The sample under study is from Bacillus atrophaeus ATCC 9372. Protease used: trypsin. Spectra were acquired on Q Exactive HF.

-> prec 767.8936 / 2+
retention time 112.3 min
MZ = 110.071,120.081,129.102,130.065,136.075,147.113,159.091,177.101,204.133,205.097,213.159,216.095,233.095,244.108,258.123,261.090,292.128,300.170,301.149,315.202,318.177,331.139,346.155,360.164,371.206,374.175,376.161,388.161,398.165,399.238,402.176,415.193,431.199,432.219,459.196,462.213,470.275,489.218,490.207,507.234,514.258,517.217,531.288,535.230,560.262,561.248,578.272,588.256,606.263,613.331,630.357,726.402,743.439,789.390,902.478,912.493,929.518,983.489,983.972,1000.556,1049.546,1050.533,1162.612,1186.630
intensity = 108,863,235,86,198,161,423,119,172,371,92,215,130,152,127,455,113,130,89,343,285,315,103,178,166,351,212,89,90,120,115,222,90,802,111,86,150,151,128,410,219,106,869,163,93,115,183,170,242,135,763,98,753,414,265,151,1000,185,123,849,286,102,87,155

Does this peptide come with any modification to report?
No.

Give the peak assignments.
147.113 is y1 +K, 204.133 is y2 +G, 318.177 is y3 +N, 432.219 is y4 +N, 531.288 is y5 +V, 630.357 is y6 +V, 743.439 is y7 +L, 929.518 is y8 +W, 1000.556 is y9 +A, 1186.630 is y10 +W, 205.097 is b2 +FG, 292.128 is b3 +S, 535.230 is b5 +GW, 606.263 is b6 +A, 129.102 is y1-H2O, 301.149 is y3-NH3, 415.193 is y4-NH3, 514.258 is y5-NH3, 613.331 is y6-NH3, 912.493 is y8-NH3, 331.139 is b4-H2O, 517.217 is b5-H2O, 588.256 is b6-H2O, 177.101 is a2, 507.234 is a5, 578.272 is a6, 213.159 is LV internal, 244.108 is GW internal, 258.123 is WA internal, 300.170 is WL internal, 371.206 is AWL internal, 388.161 is GSGW internal, 399.238 is WLV internal, 402.176 is SGWA internal, 470.275 is AWLV internal, 120.081 is immonium F, 159.091 is immonium W

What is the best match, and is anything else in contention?
* FGSGWAWLVVNNGK - confident
Likely interfering peptide: MELLFLGTGAGMPAK (2+, m/z 768.40): 261.090 is b2, 315.202 is y3, 374.175 is b3, 789.390 is y9, 902.478 is y10, 1049.546 is y11